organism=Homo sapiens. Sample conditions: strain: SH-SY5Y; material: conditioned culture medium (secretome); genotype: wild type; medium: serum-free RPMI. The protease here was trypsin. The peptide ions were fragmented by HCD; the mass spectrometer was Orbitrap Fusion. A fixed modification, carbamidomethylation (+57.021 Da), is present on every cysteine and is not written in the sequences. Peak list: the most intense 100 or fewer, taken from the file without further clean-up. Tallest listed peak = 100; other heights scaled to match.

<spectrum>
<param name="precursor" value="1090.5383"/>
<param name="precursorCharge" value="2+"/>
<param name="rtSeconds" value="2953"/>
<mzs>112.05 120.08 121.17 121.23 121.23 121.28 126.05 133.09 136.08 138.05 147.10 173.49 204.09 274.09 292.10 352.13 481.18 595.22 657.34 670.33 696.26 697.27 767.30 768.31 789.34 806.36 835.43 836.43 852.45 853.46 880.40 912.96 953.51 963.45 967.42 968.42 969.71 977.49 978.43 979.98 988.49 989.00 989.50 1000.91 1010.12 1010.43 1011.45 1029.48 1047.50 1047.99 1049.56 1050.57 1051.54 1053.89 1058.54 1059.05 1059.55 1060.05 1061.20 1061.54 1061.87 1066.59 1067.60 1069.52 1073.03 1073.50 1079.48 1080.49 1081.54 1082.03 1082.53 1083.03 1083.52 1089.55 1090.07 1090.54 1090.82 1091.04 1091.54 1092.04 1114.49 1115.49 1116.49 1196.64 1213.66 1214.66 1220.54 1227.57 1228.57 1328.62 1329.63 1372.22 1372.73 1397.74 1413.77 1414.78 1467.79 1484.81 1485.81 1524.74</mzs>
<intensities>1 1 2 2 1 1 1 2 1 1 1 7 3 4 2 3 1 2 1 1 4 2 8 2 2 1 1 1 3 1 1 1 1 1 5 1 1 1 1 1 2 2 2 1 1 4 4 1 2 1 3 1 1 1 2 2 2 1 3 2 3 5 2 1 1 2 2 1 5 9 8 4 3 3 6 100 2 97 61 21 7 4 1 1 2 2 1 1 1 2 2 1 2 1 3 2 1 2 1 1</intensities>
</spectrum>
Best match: QVEGKNPVTIFSLATNEM[Oxidation]W (confident)
Calculated monoisotopic mass: 2179.0620 Da; Mass error: +0.0 ppm; Matched intensity: 82%; Bonds covered: 12 of 18; Species: Homo sapiens; Neutral mass: 2179.062 Da; Order taken from the database: Q1-N6, P7-V8
Annotation:
| m/z | ion |
|---|---|
| 120.08 | imm(F) |
| 352.13 | y2 |
| 481.18 | y3 |
| 595.22 | y4 |
| 696.26 | y5 |
| 697.27 | y5 iso1 |
| 767.30 | y6 |
| 768.31 | y6 iso1 |
| 835.43 | b8-NH3 |
| 852.45 | b8 |
| 853.46 | b8 iso1 |
| 880.40 | y7 |
| 953.51 | b9 |
| 967.42 | y8 |
| 968.42 | y8 iso1 |
| 979.98 | b18-NH3^2 |
| 988.49 | b18^2 |
| 989.00 | b18^2 iso1 |
| 989.50 | b18^2 iso2 |
| 1049.56 | b10-NH3 |
| 1050.57 | b10-NH3 iso1 |
| 1058.54 | p-CH4SO^2 |
| 1059.05 | p-CH4SO^2 iso1 |
| 1059.55 | p-CH4SO^2 iso2 |
| 1060.05 | p-CH4SO^2 iso3 |
| 1066.59 | b10 |
| 1067.60 | b10 iso1 |
| 1081.54 | p-H2O^2 |
| 1082.03 | p-NH3^2 |
| 1082.53 | p-NH3^2 iso1 |
| 1083.03 | p-NH3^2 iso2 |
| 1090.54 | p^2 |
| 1091.04 | p^2 iso1 |
| 1091.54 | p^2 iso2 |
| 1092.04 | p^2 iso3 |
| 1114.49 | y9 |
| 1115.49 | y9 iso1 |
| 1116.49 | y9 iso2 |
| 1196.64 | b11-NH3 |
| 1213.66 | b11 |
| 1214.66 | b11 iso1 |
| 1227.57 | y10 |
| 1228.57 | y10 iso1 |
| 1328.62 | y11 |
| 1329.63 | y11 iso1 |
| 1413.77 | b13 |
| 1414.78 | b13 iso1 |
| 1467.79 | b14-NH3 |
| 1484.81 | b14 |
| 1485.81 | b14 iso1 |
| 1524.74 | y13 |